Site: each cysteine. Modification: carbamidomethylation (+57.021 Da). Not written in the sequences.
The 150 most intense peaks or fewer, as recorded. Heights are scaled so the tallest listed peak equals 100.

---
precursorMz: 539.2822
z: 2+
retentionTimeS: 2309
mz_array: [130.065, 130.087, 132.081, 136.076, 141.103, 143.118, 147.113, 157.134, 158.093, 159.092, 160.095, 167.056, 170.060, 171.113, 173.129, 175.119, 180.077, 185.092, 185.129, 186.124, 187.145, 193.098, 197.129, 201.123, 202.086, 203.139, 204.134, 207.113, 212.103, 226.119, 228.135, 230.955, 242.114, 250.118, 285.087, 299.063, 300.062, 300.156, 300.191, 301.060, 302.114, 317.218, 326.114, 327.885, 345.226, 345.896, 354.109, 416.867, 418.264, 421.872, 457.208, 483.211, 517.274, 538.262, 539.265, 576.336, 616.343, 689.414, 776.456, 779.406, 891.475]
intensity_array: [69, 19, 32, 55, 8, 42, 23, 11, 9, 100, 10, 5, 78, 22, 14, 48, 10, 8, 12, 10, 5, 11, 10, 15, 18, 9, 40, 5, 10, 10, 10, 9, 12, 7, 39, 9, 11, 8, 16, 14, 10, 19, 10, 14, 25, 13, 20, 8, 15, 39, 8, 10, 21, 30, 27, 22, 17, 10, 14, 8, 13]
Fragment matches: 130.087 y1-NH3 | 147.113 y1 | 159.092 imm. W | 160.095 imm. W 13C | 186.124 y2-H2O | 204.134 y2 | 300.191 y3-NH3 | 302.114 b2 | 317.218 y3 | 418.264 y4 | 576.336 y6 | 689.414 y7 | 776.456 y8 | 891.475 y9
Likeliest peptide: WDSLGTTLGK (prob. 0.99)
PTMs: none; Formula: C48H76N12O16; Calculated monoisotopic mass: 1076.5502 Da; Precursor mass error: -0.3 ppm; Intensity explained: 27%; Backbone bonds with an ion: 8 of 9; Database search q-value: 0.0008; Protein match: Apolipoprotein A-I (APOA1, A0A9L0RR06); Protein positions: 73-82; Species: Equus caballus; Neutral mass: 1076.550 Da; Peptide ends: one end was not made by the enzyme; Order taken from the database: G5-T6

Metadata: Sample: Equus caballus. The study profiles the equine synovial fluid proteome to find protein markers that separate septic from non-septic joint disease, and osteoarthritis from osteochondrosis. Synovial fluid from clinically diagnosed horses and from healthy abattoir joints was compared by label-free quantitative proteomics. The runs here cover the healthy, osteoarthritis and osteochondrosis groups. Sample conditions: material: synovial fluid; health: healthy; collection: post mortem, abattoir; extract: ProteoMiner low-abundance protein enrichment, on-bead tryptic digest. Protein cleavage by trypsin. For these measurements the instrument was Q Exactive.